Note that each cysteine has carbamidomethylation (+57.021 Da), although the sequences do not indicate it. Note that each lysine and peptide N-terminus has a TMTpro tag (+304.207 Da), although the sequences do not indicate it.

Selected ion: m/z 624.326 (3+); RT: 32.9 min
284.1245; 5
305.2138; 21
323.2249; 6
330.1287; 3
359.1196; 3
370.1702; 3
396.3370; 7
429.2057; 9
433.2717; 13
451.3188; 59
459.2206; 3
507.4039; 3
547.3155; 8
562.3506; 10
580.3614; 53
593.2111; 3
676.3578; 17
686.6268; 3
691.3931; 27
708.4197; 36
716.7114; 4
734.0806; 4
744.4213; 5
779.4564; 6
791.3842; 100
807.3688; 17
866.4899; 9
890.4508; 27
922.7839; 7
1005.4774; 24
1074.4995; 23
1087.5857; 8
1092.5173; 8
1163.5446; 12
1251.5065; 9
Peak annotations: 451.3188 (y1 +K) | 580.3614 (y2 +E) | 708.4197 (y3 +Q) | 779.4564 (y4 +A) | 866.4899 (y5 +S) | 433.2717 (b1 +Q) | 547.3155 (b2 +N) | 676.3578 (b3 +E) | 791.3842 (b4 +D) | 890.4508 (b5 +V) | 1005.4774 (b6 +D) | 1092.5173 (b7 +S) | 1163.5446 (b8 +A) | 562.3506 (y2-H2O) | 691.3931 (y3-NH3) | 1074.4995 (b7-H2O) | 330.1287 (internal DVD) | 359.1196 (internal NED) | 305.2138 (whole tag)
Best match: QNEDVDSAQEK (high)
Formula: C65[13C]14H129N17[15N]4O30
Monoisotopic mass: 1869.9565 Da
Share of listed intensity explained: 83%
Cleavages seen: 10 of 10
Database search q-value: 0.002
From protein: CCR4-NOT transcription complex subunit 8 (CNOT8, Q9UFF9)
Protein positions: 270-280
Protein's organism: Homo sapiens
Precursor neutral mass: 1869.956 Da
Order not fixed by the main ion series: none

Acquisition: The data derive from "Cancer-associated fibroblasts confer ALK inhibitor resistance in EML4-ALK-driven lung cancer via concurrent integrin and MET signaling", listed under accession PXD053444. The sample under study is from Homo sapiens. The sample: run type: fraction series; extract: whole proteome (no phospho-enrichment); tmt channels: vehicle (DMSO) or ALK inhibitor (AL1), monoculture or coculture with fibroblasts, 4 replicates each; fraction: 03. Proteins were digested with trypsin. The data come from Q Exactive.